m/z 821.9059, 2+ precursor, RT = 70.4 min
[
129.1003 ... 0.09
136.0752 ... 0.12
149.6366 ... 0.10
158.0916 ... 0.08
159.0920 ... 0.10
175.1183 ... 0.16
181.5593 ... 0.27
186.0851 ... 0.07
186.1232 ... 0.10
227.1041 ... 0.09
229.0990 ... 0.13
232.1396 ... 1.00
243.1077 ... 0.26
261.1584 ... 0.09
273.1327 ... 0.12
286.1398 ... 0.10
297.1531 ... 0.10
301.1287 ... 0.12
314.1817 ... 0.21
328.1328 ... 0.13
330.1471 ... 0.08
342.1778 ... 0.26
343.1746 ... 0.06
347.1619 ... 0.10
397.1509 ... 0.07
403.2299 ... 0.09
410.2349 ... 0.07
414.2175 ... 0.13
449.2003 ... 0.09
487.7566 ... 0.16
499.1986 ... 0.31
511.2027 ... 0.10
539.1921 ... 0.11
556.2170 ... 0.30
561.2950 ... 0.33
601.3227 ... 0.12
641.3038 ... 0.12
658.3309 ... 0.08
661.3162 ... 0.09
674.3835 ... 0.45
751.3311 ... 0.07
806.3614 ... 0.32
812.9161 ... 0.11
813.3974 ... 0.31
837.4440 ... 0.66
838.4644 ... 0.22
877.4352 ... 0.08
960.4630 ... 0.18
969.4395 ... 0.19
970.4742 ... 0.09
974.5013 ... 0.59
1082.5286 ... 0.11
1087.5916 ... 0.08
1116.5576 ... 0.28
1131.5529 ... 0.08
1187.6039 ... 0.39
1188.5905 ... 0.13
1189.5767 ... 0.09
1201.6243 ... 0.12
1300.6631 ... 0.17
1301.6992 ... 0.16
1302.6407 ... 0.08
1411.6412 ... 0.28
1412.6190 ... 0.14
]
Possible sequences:
1. C[Pyro-carbamidomethyl]LANGGIHYITLDGR (prob. 0.70)
Measured neutral mass: 1641.797 Da
Fragment ions:
[
129.1003 ... 0.09 "?"
136.0752 ... 0.12 "Y immonium"
149.6366 ... 0.10 "?"
158.0916 ... 0.08 "y_1-17"
159.0920 ... 0.10 "?"
175.1183 ... 0.16 "y_1"
181.5593 ... 0.27 "?"
186.0851 ... 0.07 "int. AN"
186.1232 ... 0.10 "?"
227.1041 ... 0.09 "?"
229.0990 ... 0.13 "a_2"
232.1396 ... 1.00 "y_2"
243.1077 ... 0.26 "int. ANG"
261.1584 ... 0.09 "?"
273.1327 ... 0.12 "int. HY-28"
286.1398 ... 0.10 "int. LDG"
297.1531 ... 0.10 "?"
301.1287 ... 0.12 "int. HY"
314.1817 ... 0.21 "?"
328.1328 ... 0.13 "b_3"
330.1471 ... 0.08 "y_3-17"
342.1778 ... 0.26 "int. NGGI"
343.1746 ... 0.06 "?"
347.1619 ... 0.10 "y_3"
397.1509 ... 0.07 "?"
403.2299 ... 0.09 "?"
410.2349 ... 0.07 "?"
414.2175 ... 0.13 "?"
449.2003 ... 0.09 "?"
487.7566 ... 0.16 "y_8^2"
499.1986 ... 0.31 "b_5"
511.2027 ... 0.10 "?"
539.1921 ... 0.11 "b_6-17"
556.2170 ... 0.30 "b_6"
561.2950 ... 0.33 "y_5"
601.3227 ... 0.12 "y_11^2"
641.3038 ... 0.12 "?"
658.3309 ... 0.08 "y_12^2"
661.3162 ... 0.09 "?"
674.3835 ... 0.45 "y_6"
751.3311 ... 0.07 "?"
806.3614 ... 0.32 "b_8"
812.9161 ... 0.11 "?"
813.3974 ... 0.31 "prec-17^2"
837.4440 ... 0.66 "y_7"
838.4644 ... 0.22 "?"
877.4352 ... 0.08 "?"
960.4630 ... 0.18 "?"
969.4395 ... 0.19 "b_9"
970.4742 ... 0.09 "?"
974.5013 ... 0.59 "y_8"
1082.5286 ... 0.11 "b_10"
1087.5916 ... 0.08 "y_9"
1116.5576 ... 0.28 "?"
1131.5529 ... 0.08 "?"
1187.6039 ... 0.39 "?"
1188.5905 ... 0.13 "?"
1189.5767 ... 0.09 "?"
1201.6243 ... 0.12 "y_11"
1300.6631 ... 0.17 "?"
1301.6992 ... 0.16 "?"
1302.6407 ... 0.08 "?"
1411.6412 ... 0.28 "b_13"
1412.6190 ... 0.14 "?"
]

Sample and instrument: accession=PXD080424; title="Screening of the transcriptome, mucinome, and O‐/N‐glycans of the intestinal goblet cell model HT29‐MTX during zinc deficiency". The sample was sourced from Homo sapiens. The sample was digested using trypsin. Run on Orbitrap Eclipse, fragmented with HCD.